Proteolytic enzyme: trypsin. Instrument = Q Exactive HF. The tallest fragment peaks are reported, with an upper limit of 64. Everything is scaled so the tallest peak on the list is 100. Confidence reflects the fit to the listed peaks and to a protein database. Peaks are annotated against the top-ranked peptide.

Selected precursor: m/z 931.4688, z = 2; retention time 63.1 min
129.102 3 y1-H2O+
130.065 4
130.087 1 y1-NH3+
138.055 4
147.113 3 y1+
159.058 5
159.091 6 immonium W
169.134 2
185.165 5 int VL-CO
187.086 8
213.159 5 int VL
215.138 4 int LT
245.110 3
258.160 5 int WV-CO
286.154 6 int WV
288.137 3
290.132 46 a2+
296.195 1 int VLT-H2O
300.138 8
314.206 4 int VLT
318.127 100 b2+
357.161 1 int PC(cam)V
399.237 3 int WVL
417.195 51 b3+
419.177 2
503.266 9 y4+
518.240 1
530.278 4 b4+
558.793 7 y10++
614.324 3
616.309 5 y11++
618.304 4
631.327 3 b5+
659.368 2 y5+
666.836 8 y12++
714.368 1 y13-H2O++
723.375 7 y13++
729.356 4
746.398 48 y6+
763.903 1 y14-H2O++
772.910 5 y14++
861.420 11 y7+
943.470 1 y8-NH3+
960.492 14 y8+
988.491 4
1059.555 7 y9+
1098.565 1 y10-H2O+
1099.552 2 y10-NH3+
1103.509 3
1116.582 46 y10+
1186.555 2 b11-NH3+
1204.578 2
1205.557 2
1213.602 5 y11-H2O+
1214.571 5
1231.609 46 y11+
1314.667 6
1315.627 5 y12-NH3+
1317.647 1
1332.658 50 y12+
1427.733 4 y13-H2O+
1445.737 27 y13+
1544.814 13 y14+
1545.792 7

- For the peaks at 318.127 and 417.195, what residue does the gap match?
  The gap is 99.068, which matches valine (V), residue mass 99.068.

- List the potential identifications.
  MWVLTN(deam)GVVDSRPC(cam)VK (confidence 99%)

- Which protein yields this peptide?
  Alpha-2-macroglobulin (DPMN_107739, A0A9D4K7I7), residues 811 to 826; the same sequence is also encoded elsewhere (other genes: 1).

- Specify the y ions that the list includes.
  y1, y4, y5, y6, y7, y8, y9, y10, y11, y12, y13 and y14.

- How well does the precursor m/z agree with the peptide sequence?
  That is an error of +0.2 ppm, since the calculated m/z is 931.4686.

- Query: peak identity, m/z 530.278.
  The peak at m/z 530.278 is the ion b4+, which here means the first 4 residues (MWVL), charge 1+.